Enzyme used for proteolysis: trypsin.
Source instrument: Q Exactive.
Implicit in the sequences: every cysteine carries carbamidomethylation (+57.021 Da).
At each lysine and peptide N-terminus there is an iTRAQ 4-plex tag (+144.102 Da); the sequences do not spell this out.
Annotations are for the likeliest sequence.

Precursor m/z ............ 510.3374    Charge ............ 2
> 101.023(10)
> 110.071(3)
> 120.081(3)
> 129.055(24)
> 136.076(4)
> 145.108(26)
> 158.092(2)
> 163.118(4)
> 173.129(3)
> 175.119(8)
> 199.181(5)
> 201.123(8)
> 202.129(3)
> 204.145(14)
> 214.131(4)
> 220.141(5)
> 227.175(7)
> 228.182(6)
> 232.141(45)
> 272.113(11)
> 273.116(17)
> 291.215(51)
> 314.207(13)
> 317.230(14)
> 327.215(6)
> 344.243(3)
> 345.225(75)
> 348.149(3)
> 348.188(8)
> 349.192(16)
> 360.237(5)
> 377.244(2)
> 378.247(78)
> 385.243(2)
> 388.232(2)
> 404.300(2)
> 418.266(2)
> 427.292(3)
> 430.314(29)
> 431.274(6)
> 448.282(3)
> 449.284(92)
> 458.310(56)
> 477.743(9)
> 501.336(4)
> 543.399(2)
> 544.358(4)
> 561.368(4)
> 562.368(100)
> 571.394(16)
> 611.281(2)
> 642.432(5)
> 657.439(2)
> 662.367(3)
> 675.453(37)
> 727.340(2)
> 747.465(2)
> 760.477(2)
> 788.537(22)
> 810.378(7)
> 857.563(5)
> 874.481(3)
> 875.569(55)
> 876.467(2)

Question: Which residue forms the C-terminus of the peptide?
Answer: Lysine, written K.

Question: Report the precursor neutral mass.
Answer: Subtract 1.00728 from the m/z and multiply the result by 2: 1018.660 Da.

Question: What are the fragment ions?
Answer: {"y1 +K": 291.215, "y2 +S": 378.247, "y3 +A": 449.284, "y4 +L": 562.368, "y5 +I": 675.453, "y6 +L": 788.537, "b1 +S": 232.141, "b2 +L": 345.225, "b3 +I": 458.310, "b4 +L": 571.394, "b5 +A": 642.432, "y2-18": 360.237, "y3-18": 431.274, "y4-18": 544.358, "y5-18": 657.439, "b2-18": 327.215, "a1": 204.145, "a2": 317.230, "a3": 430.314, "a4": 543.399, "p-18^2": 501.336, "int. LI-28": 199.181, "int. LI": 227.175, "int. ILAS": 385.243, "cleaved tag": 145.108}

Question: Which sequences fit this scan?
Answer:
- SLILASK, probability 98%

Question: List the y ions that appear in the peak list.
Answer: y1, y2, y3, y4, y5 and y6.

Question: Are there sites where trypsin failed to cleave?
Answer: Count: 0.